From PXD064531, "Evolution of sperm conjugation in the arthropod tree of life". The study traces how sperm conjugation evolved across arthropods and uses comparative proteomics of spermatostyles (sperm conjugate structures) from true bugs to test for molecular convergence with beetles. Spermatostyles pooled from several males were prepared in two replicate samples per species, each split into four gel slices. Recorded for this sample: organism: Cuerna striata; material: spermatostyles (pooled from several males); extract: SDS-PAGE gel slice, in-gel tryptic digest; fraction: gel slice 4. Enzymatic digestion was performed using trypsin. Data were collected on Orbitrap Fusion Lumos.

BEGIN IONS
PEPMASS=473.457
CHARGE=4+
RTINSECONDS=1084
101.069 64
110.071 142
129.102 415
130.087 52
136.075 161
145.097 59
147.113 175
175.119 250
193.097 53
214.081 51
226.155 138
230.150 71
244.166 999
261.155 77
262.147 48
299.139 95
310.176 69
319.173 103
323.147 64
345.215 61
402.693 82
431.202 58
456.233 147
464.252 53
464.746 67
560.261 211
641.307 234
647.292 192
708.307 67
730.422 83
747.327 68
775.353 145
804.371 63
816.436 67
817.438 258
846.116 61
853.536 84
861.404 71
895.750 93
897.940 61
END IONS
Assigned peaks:
  110.071 immonium H
  136.075 immonium Y
  175.119 y1
  262.147 y2
  319.173 y3
  323.147 b3
  402.693 y7²⁺
  431.202 y8²⁺
  456.233 y4
  641.307 y6
  804.371 y7
  861.404 y8
First choice: GQHSSGSSQSSGYGQHGSR
Confidence: 90%
Also possible: nothing close
Bonds covered: 8 of 18
Protein match: Filaggrin-2 (FLG2, Q5D862)
Termini: one end was not made by the enzyme
Order not shown by the fragments: G1-H3, S4-S11, G14-Q15